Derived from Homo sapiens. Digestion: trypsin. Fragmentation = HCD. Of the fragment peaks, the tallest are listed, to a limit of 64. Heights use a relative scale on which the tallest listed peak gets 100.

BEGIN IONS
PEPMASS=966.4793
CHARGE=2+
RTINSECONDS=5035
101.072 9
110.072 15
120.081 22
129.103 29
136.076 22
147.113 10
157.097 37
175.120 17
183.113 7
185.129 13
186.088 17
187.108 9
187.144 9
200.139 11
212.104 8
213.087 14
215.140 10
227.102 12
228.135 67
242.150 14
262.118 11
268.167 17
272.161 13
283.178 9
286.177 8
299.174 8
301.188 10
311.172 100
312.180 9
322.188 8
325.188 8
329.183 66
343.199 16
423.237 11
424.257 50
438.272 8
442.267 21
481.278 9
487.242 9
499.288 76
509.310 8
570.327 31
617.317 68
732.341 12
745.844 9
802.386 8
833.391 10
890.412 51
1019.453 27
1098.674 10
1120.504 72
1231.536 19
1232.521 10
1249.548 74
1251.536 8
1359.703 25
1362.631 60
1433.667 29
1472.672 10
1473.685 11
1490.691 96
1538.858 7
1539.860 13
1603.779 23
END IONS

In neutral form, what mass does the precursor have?
A neutral mass of 1930.944 Da follows from (m/z − 1.00728) × 2.

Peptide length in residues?
18 residues in total.

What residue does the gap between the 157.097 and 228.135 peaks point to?
Measured gap 71.038 versus residue mass 71.037: a match to alanine (A).

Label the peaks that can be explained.
175.120,y1
322.188,y2
423.237,y3
617.317,y5
732.341,y6
833.391,y7
890.412,y8
1019.453,y9
1120.504,y10
1249.548,y11
1362.631,y12
1433.667,y13
1490.691,y14
745.844,y14^2+
1603.779,y15
802.386,y15^2+
157.097,b1
228.135,b2
329.183,b3
442.267,b4
499.288,b5
570.327,b6
1231.536,y11-H2O
1232.521,y11-NH3
1472.672,y14-H2O
311.172,b3-H2O
424.257,b4-H2O
481.278,b5-H2O
129.103,a1
200.139,a2
301.188,a3
185.129,int AL
187.144,int TL-CO
215.140,int TL
242.150,int LGA
268.167,int ATL-H2O
272.161,int TLG
286.177,int ATL
343.199,int ATLG
110.072,imm. H
120.081,imm. F
1473.685,y14-H2O isotope

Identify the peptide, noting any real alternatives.
1) (+43.01)-LATLGALETEGTDGHTFR (very high, 99%)

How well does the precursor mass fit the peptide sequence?
Calculated m/z: 966.4765; error: +2.9 ppm.